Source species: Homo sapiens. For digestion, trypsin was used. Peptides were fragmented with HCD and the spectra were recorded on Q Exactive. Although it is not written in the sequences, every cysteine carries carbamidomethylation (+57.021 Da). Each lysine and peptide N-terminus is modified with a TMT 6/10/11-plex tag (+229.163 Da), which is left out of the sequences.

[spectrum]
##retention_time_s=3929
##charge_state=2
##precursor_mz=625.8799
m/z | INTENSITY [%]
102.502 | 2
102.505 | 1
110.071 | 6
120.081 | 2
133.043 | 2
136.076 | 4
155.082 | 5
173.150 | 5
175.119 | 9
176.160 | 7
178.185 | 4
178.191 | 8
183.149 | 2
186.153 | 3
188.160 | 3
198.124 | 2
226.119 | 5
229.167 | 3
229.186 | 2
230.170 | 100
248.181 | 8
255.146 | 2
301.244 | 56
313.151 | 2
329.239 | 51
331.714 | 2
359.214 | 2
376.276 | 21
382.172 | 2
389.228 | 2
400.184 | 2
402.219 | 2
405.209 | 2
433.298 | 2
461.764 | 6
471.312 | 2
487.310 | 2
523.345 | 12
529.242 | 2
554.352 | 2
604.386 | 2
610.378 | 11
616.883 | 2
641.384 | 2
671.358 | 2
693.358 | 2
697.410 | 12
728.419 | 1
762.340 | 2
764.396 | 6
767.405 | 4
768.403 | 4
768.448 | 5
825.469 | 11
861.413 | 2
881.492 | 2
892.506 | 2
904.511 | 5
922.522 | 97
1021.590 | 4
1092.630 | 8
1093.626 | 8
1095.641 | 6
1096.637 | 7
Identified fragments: y1 (376.276) | y2 (523.345) | y3 (610.378) | y4 (697.410) | y5 (768.448) | y6 (825.469) | y7 (922.522) | y7^2 (461.764) | b1 (329.239) | b4 (554.352) | b5 (641.384) | b6 (728.419) | y7-H2O (904.511) | a1 (301.244) | PG internal (155.082) | PGA internal (226.119) | PGAS internal (313.151) | PGASS internal (400.184) | Imm-F (120.081) | cleaved tag (230.170)
Putative peptide: VPGASSFK
Estimated probability: 99%
Modified residues: only the fixed ones; Formula: C52[13C]8H97N11[15N]2O15; Calculated mass: 1249.7436 Da; Error: +1.3 ppm; Bonds covered: 7 of 7; Source protein: Protein PML (PML, P29590); Location: 718-725; Organism: Homo sapiens; Order not shown by the fragments: none